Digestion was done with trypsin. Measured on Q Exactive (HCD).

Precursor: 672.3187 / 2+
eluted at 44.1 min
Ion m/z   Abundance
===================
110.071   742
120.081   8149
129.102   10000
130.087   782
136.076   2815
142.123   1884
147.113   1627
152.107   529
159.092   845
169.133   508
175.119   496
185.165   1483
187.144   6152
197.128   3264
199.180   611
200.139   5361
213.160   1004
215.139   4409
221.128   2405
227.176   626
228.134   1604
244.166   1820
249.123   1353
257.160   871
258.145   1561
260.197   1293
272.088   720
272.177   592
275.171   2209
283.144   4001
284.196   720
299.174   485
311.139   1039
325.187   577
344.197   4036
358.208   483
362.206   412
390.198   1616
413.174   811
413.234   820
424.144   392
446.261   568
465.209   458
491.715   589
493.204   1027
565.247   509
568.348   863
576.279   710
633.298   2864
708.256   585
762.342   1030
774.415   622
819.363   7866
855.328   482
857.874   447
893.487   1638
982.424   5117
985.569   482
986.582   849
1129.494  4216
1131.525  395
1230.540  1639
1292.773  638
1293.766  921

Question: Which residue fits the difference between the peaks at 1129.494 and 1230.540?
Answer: The residue mass of threonine (T) is 101.048, which matches the gap of 101.046.

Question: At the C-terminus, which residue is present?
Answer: That is lysine (K).

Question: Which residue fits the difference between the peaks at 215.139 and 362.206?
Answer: The gap is 147.067, which matches phenylalanine (F), residue mass 147.068.

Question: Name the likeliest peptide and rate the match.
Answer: ITFYGEGWDQK
Assignment confidence: 99%

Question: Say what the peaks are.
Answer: y1-H2O at 129.10, immonium F at 120.08, y7 at 819.36, a2 at 187.14, y8 at 982.42, b2 at 215.14, y9 at 1129.49, b3-H2O at 344.20, internal FY-CO at 283.14, b2-H2O at 197.13, y5 at 633.30, immonium Y at 136.08, internal TF-CO at 221.13, y2 at 275.17, y10 at 1230.54, y1 at 147.11, y3 at 390.20, y2-NH3 at 258.15, internal TF at 249.12, internal FY at 311.14, y6 at 762.34, y2-H2O at 257.16, immonium W at 159.09, y1-NH3 at 130.09, y4 at 576.28, y8^2 at 491.72, y9^2 at 565.25, b3 at 362.21

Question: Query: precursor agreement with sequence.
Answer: Theoretical m/z 672.3170; mass error +2.6 ppm.

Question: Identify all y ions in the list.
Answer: y1, y2, y3, y4, y5, y6, y7, y8, y9 and y10.

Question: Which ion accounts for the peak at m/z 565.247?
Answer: For m/z 565.247, the assignment is y9^2: the last 9 residues (FYGEGWDQK), charge 2+.

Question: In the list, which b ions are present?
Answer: b2 and b3.